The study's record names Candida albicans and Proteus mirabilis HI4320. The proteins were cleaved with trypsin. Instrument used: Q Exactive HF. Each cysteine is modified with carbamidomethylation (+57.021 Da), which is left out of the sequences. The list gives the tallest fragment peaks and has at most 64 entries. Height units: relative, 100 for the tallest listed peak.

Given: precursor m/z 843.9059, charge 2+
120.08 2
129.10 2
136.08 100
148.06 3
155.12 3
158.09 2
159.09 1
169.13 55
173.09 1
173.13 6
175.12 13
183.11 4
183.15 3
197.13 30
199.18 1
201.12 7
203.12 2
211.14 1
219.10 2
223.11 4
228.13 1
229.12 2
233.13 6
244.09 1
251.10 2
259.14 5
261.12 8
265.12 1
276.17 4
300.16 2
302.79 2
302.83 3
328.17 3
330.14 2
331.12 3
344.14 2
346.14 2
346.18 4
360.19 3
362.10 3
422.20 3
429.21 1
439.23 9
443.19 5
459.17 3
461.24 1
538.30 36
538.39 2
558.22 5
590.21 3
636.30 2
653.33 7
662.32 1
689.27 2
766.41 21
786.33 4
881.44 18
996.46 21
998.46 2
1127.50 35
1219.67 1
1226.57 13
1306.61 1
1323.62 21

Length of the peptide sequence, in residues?
Residues: 14.

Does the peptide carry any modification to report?
No modification to report.

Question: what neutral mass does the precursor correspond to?
Multiplying (m/z − 1.00728) by 2 gives a neutral mass of 1685.797 Da.

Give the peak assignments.
136.08 → Y immonium
169.13 → PV-28 internal
538.30 → y(4)
1127.50 → y(9)
197.13 → PV internal
1323.62 → y(11)
996.46 → y(8)
766.41 → y(6)
881.44 → y(7)
175.12 → y(1)
1226.57 → y(10)
439.23 → y(3)
261.12 → YP internal
201.12 → b(2)
653.33 → y(5)
233.13 → YP-28 internal
173.13 → a(2)
558.22 → PVMDD internal
259.14 → y(2)-17
346.18 → b(3)-18
223.11 → SY-28 internal
183.11 → b(2)-18
276.17 → y(2)
422.20 → y(3)-17
328.17 → PVM internal
459.17 → DDLD internal
362.10 → MDD internal
360.19 → YPV internal
229.12 → DL internal
344.14 → DDL internal
158.09 → y(1)-17
251.10 → SY internal
636.30 → y(5)-17
461.24 → b(4)
1306.61 → y(11)-17
265.12 → YT internal
662.32 → y(11)^2+

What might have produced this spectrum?
LSYPVMDDLDVYTR, 99%

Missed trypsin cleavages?
Zero.

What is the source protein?
Outer membrane protein A (ompA, B4EVD6, Proteus mirabilis), residues 109 to 122.

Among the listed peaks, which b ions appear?
b2 and b4.

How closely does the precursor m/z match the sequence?
Computed m/z 843.9058, giving +0.1 ppm error.